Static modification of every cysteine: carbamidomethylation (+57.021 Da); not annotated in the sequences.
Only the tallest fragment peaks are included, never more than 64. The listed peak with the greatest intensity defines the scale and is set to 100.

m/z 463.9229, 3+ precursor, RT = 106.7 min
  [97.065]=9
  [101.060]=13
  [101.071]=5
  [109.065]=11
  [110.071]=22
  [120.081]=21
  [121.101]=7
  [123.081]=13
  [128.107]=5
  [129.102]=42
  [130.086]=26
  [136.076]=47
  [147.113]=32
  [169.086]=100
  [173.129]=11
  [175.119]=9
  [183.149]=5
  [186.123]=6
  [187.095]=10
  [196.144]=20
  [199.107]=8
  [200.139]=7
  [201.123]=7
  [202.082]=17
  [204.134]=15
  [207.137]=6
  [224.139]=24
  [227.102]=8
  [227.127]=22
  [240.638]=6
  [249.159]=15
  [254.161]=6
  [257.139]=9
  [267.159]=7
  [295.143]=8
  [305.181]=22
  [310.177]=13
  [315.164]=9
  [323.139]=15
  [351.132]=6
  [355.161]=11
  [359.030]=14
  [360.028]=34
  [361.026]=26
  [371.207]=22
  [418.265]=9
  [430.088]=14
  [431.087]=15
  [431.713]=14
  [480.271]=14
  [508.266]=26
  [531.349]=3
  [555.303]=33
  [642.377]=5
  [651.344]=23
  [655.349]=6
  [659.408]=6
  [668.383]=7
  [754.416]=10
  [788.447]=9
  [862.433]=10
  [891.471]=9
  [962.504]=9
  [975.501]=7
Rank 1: LSNLAHVMTLYK
Confidence in the match: 99%
Competing matches: nothing close
Formula: C63H104N16O17S
Calculated monoisotopic mass: 1388.7486 Da
Precursor error: -1.2 ppm
Explained intensity: 25%
Bonds covered: 8 of 11
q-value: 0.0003
Source protein: Protein furry homolog (Fry, E9Q8I9)
Residues: 2190-2201
Species: Mus musculus
Measured neutral mass: 1388.747 Da
Order not fixed by the main ion series: L1-S2, M8-L10
Explained peaks: 110.071 [imm(H)], 129.102 [y1-H2O], 130.086 [y1-NH3], 136.076 [imm(Y)], 147.113 [y1], 173.129 [a2], 201.123 [b2], 310.177 [y2], 315.164 [b3], 655.349 [y5], 754.416 [y6], 891.471 [y7], 962.504 [y8]

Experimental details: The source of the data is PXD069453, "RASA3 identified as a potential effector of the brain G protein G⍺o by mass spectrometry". This sample is of Mus musculus origin. The sample: material: whole brain lysate immunoprecipitate; treatment: anti-Gαo IP, GDP; dose: 100 µM nucleotide; extract: gel plug in-gel tryptic digest. Proteins were subjected to digestion with trypsin. Run on Q Exactive Plus.